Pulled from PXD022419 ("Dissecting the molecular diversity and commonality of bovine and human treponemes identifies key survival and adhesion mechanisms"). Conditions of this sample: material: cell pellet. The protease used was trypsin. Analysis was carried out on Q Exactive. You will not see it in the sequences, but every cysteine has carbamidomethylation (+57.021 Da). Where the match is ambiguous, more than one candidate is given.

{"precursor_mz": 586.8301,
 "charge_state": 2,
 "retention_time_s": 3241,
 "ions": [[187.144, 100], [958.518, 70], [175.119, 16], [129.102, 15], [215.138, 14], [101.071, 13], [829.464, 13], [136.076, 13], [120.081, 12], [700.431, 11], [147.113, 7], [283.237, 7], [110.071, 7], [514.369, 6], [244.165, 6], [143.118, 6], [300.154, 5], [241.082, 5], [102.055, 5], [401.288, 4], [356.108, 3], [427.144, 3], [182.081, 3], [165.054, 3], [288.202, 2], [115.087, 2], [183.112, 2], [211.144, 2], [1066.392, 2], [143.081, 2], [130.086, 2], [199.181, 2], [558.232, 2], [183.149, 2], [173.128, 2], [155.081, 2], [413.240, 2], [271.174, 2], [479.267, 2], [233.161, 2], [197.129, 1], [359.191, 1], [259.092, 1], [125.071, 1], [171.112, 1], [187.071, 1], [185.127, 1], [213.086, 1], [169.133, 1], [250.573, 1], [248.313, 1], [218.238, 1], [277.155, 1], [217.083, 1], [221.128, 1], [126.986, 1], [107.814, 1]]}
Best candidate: TIEEDALIIR - near certain
Modifications: none; Formula: C51H89N13O18; Share of listed intensity explained: 61%; Bonds covered: 6 of 9; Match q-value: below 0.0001; Source protein: Methyltransferase domain-containing protein (HMPREF9195_00649, A0AA87NU20); Location: 125-134; Precursor neutral mass: 1171.646 Da; Residues whose order the peaks leave open: T1-I2, D5-A6
Ions assigned:
175.119 → y1
288.202 → y2
401.288 → y3
514.369 → y4
700.431 → y6
958.518 → y8
215.138 → b2
271.174 → y2-NH3
197.129 → b2-H2O
187.144 → a2
185.127 → internal-AL
187.071 → internal-DA
241.082 → internal-EE-H2O
259.092 → internal-EE
300.154 → internal-DAL
413.240 → internal-DALI
102.055 → Imm-E